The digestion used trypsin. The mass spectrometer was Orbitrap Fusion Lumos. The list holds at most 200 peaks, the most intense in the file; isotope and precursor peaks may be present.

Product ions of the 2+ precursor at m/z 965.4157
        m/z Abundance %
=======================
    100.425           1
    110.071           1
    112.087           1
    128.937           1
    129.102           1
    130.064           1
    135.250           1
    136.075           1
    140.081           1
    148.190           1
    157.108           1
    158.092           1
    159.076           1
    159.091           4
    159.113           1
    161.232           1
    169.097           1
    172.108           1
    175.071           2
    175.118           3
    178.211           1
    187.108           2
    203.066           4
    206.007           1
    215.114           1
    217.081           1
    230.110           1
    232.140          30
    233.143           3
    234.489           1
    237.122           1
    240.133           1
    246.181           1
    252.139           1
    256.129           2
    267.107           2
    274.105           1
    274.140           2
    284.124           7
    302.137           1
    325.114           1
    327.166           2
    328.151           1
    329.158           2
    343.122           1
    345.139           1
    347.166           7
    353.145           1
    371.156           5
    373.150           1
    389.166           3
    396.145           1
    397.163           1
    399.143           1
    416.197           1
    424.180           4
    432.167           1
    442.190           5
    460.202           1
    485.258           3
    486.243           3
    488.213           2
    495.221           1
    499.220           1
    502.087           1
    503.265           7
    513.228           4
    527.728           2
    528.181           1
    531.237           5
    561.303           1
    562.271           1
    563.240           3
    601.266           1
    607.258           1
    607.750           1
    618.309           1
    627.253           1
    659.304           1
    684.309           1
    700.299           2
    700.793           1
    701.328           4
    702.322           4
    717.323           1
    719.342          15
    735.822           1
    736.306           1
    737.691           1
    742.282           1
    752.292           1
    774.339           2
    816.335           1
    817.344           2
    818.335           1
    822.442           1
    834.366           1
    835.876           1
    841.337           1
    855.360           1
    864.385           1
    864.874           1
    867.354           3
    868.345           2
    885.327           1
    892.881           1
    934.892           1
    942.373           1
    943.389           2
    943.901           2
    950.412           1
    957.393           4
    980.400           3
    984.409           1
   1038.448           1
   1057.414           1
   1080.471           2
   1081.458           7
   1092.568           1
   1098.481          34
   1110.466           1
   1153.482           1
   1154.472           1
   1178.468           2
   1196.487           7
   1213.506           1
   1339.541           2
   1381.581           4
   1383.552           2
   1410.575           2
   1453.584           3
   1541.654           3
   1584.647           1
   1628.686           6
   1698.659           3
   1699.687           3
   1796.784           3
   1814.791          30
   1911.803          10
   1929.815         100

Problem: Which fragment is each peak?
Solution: 175.12 (y1), 232.14 (y2), 347.17 (y3), 503.27 (y4), 719.34 (y6), 834.37 (y7), 499.22 (y8^2), 1098.48 (y9), 1213.51 (y10), 607.26 (y10^2), 700.30 (y11^2), 735.82 (y12^2), 1541.65 (y13), 1628.69 (y14), 864.39 (y15^2), 1814.79 (y16), 203.07 (b2), 302.14 (b3), 389.17 (b4), 460.20 (b5), 531.24 (b6), 717.32 (b7), 157.11 (y1-H2O), 158.09 (y1-NH3), 215.11 (y2-NH3), 329.16 (y3-H2O), 485.26 (y4-H2O), 486.24 (y4-NH3), 601.27 (y5-NH3), 701.33 (y6-H2O), 702.32 (y6-NH3), 817.34 (y7-NH3), 980.40 (y8-NH3), 1080.47 (y9-H2O), 1081.46 (y9-NH3), 1196.49 (y10-NH3), 1381.58 (y11-H2O), 1453.58 (y12-NH3), 1796.78 (y16-H2O), 284.12 (b3-H2O), 371.16 (b4-H2O), 442.19 (b5-H2O), 513.23 (b6-H2O), 841.34 (b15-NH3^2), 175.07 (a2), 274.14 (a3), 1929.82 (precursor), 159.08 (internal SA), 159.11 (internal SV-CO), 169.10 (internal SV-H2O), 187.11 (internal SV), 217.08 (internal DT), 373.15 (internal AWD), 488.21 (internal DTDR), 112.09 (immonium R-NH3), 136.08 (immonium Y), 159.09 (immonium W), 233.14 (y2 13C)

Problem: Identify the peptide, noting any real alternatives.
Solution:
1) DSVSAAWDTYDTDRDGR (0.99)